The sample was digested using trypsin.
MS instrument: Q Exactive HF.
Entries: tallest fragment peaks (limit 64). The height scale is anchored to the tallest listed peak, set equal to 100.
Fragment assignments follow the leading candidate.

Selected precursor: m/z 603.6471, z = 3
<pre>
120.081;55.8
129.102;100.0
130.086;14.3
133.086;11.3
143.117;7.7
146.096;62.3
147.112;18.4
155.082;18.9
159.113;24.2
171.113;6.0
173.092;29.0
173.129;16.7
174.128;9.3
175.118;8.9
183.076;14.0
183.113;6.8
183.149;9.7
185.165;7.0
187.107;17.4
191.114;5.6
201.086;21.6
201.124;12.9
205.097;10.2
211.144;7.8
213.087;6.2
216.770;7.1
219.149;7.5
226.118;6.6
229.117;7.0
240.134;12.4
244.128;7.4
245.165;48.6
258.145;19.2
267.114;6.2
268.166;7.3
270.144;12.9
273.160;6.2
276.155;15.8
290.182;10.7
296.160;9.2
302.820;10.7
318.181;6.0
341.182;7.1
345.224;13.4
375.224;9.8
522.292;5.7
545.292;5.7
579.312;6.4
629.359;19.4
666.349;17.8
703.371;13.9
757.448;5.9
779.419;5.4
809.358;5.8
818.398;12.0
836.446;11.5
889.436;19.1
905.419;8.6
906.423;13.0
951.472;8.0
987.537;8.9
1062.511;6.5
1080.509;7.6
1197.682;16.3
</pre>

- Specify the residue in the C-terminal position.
  It is lysine (K).

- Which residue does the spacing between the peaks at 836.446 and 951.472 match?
  The residue mass of asparagine (N) with deamidation is 115.027, which matches the gap of 115.026.

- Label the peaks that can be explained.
  129.102 y1-H2O; 120.081 immonium F; 173.092 a2; 201.086 b2; 258.145 y2-H2O; 147.112 y1; 666.349 y6; 276.155 y2; 130.086 y1-NH3; 183.076 b2-H2O; 836.446 y8; 375.224 y3; 296.160 b3-H2O; 951.472 y9; 1080.509 y10; 1062.511 y10-H2O; 579.312 y5; 522.292 y4; 779.419 y7

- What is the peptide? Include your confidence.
  1. EALSSIKEN(deam)GLSGFVEK 99%

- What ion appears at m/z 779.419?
  m/z 779.419: y7, the last 7 residues (LSGFVEK), charge 1+.